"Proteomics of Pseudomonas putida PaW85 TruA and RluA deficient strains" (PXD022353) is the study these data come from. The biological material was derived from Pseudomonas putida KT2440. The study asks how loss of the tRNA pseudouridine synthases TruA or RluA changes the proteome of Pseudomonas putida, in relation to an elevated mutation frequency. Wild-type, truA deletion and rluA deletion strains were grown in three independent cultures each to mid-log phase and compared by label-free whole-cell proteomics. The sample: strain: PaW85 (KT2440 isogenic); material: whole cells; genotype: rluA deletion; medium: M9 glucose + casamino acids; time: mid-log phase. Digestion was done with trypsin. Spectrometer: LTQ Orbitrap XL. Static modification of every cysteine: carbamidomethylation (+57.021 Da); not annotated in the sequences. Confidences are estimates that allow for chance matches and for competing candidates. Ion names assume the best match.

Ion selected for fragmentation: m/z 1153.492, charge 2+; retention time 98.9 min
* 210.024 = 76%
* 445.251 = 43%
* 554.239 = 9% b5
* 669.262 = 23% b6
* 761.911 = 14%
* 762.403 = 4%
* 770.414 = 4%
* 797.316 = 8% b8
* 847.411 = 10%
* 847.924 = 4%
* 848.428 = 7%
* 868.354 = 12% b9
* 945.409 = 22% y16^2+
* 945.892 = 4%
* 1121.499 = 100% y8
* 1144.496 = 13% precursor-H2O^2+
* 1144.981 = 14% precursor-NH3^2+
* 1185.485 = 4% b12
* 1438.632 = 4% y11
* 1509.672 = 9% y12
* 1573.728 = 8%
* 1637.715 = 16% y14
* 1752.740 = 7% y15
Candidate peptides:
#1 MGEVHDGAATTDWM[Oxidation]VQEQER: 0.90
Modifications: oxidation on M14
Elemental formula: C94H144N28O36S2
Cleavages seen: 6 of 19
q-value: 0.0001
Protein: Elongation factor G 1 (fusA, Q88QN8)
Residues: 40-59
Species: Pseudomonas putida
Observed mass: 2304.969 Da